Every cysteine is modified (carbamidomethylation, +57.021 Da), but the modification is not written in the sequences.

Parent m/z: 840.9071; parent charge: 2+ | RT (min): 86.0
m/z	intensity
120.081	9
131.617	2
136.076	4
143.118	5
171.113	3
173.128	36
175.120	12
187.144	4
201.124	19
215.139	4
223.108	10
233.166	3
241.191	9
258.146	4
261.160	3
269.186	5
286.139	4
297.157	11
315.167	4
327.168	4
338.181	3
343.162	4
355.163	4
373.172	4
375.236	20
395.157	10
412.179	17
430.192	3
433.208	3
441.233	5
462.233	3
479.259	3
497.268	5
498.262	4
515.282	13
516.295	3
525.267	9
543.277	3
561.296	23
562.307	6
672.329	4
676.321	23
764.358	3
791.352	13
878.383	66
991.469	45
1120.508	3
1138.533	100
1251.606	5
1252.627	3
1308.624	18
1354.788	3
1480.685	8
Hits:
* SLGN[Deamidated]GIFLSDDADTVR [99%]
Modifications: deamidation on N4
Theoretical neutral mass: 1679.8002 Da
Precursor error: -0.4 ppm
Backbone bonds with an ion: 12 of 15
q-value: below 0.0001
Organism: Streptococcus mutans
Stretches of unproven order: S1-L2, A12-D13, T14-V15
Peak annotations:
y10	1138.53
y8	878.38
y9	991.47
a2	173.13
y6	676.32
y5	561.30
y3	375.24
b2	201.12
y12	1308.62
b5-H2O	412.18
a6	515.28
y7	791.35
y1	175.12
b6-H2O	525.27
imm(F)	120.08
y14	1480.69
y11	1251.61
internal LG-CO	143.12
b3	258.15
internal LGN[Deamidated]	286.14
b4-H2O	355.16
internal LGN[Deamidated]G	343.16
b7-H2O	672.33
b4	373.17
b11	1120.51
internal IF-CO	233.17
b6	543.28
internal N[Deamidated]GIF	433.21
internal IF	261.16
internal LG	171.11
b5	430.19

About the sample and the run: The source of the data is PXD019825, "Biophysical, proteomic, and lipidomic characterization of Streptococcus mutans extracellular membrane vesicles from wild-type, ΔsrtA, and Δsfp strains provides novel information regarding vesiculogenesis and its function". The sample was obtained from Streptococcus mutans serotype C. Recorded for this sample: material: cytoplasmic membrane; medium: Terleckyj defined medium; genotype: sfp deletion. The digestion used trypsin. Acquisition instrument: Q Exactive HF.